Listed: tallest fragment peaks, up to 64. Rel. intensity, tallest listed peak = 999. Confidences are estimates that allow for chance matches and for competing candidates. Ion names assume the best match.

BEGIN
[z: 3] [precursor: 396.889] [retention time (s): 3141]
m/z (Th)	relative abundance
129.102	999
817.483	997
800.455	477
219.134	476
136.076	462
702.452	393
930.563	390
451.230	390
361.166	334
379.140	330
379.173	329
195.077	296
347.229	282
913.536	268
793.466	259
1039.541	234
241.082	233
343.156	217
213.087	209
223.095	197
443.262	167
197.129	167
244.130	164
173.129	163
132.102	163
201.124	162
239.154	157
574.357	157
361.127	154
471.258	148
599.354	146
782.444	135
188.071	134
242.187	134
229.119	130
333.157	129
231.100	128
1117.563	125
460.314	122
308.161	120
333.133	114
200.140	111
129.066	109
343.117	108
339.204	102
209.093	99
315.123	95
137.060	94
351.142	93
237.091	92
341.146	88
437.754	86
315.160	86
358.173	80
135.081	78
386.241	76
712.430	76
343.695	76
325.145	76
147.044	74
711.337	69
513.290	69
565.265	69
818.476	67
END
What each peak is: [(132.102, "y1"), (219.134, "y2"), (347.229, "y3"), (460.314, "y4"), (574.357, "y5"), (702.452, "y6"), (817.483, "y7"), (930.563, "y8"), (201.124, "y2-H2O"), (800.455, "y7-NH3"), (913.536, "y8-NH3"), (241.082, "b2-H2O"), (711.337, "b6-H2O"), (1039.541, "b9-H2O"), (231.100, "a2"), (358.173, "internal DKN"), (443.262, "internal NLKS"), (471.258, "internal IDKN")]
Likeliest peptide: EEIDKNLKSL
Probability: 99%
Other possibilities: none
Chemical formula: C51H89N13O19 | Calculated monoisotopic mass: 1187.6398 Da | Matched intensity: 39% | Bonds covered: 8 of 9 | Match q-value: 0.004 | Taxon: Homo sapiens | Neutral mass: 1187.645 Da

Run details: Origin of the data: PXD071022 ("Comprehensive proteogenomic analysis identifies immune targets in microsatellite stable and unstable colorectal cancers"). In terms of species, the sample is from Homo sapiens. Sample conditions: material: primary tumor tissue (colon); clinical group: colorectal signet ring cell carcinoma; extract: HLA class I peptides (W6/32 immunoprecipitation). No enzymatic digestion preceded the measurement of these peptides. Tandem mass spectra were obtained on Orbitrap Ascend.